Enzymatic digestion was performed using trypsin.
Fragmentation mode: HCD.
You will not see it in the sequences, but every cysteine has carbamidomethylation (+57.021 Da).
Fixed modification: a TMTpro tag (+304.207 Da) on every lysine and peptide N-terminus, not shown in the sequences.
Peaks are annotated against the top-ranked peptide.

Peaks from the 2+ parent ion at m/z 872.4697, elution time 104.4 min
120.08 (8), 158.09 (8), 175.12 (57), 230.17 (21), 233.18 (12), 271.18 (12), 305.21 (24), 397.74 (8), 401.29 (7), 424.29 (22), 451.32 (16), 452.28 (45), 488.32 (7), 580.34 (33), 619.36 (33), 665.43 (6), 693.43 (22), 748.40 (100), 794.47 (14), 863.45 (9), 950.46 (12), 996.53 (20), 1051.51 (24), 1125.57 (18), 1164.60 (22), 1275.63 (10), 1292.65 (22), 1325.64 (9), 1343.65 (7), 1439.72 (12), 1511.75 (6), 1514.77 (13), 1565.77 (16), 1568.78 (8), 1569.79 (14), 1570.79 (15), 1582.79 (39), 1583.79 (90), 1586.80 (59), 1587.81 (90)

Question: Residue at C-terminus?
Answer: R = arginine.

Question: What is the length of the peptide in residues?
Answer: Its length is 12 residues.

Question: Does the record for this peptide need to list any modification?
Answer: No, there is none to report.

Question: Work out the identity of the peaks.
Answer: y1 = 175.12; y3 = 401.29; y4 = 488.32; y5 = 619.36; y6 = 748.40; y8 = 950.46; y9 = 1051.51; y10 = 1164.60; y11 = 1292.65; b1 = 452.28; b2 = 580.34; b3 = 693.43; b4 = 794.47; b6 = 996.53; b7 = 1125.57; b9 = 1343.65; y1-NH3 = 158.09; y2-NH3 = 271.18; y11-NH3 = 1275.63; b9-H2O = 1325.64; a1 = 424.29; a3 = 665.43; immonium F = 120.08; intact tag = 305.21

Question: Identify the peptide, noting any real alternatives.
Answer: FQLTSDEMSLLR
Reliability: near certain

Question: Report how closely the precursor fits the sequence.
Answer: The calculated value is m/z 872.4672, and the resulting error is +2.9 ppm.

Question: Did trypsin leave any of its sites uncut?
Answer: No missed cleavages.

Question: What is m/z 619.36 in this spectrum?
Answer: The peak at m/z 619.36 is y5: the last 5 residues (MSLLR), charge 1+.

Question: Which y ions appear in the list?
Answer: y1, y3, y4, y5, y6, y8, y9, y10 and y11.